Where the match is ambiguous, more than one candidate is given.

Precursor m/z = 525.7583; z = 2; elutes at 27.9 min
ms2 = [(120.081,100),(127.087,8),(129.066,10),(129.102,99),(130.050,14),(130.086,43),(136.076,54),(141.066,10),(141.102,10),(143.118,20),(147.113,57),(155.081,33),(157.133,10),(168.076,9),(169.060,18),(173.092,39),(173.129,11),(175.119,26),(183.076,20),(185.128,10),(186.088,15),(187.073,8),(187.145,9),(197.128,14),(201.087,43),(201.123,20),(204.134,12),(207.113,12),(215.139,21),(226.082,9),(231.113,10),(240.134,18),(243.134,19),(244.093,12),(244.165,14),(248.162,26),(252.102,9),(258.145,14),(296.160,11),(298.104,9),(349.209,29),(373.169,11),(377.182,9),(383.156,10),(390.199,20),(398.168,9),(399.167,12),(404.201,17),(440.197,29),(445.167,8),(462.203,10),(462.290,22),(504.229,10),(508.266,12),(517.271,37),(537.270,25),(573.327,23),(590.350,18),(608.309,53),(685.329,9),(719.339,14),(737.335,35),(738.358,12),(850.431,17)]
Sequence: EALEAFNEK (prob. 0.99)
Formula: C46H71N11O17 | Calculated mass: 1049.5029 Da | Mass error: -0.8 ppm | Intensity explained: 44% | Cleavages seen: 6 of 8 | Order taken from the database: E1-A2, N7-E8
Ion assignments: 147.113 is y1, 390.199 is y3, 537.270 is y4, 608.309 is y5, 737.335 is y6, 850.431 is y7, 201.087 is b2, 129.102 is y1-H2O, 130.086 is y1-NH3, 258.145 is y2-H2O, 373.169 is y3-NH3, 719.339 is y6-H2O, 183.076 is b2-H2O, 296.160 is b3-H2O, 173.092 is a2, 120.081 is immonium F

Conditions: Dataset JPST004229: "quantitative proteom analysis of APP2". Sample species: Arabidopsis thaliana. Peptides were generated by digestion with trypsin. Instrument and fragmentation method: Orbitrap Exploris 480, HCD.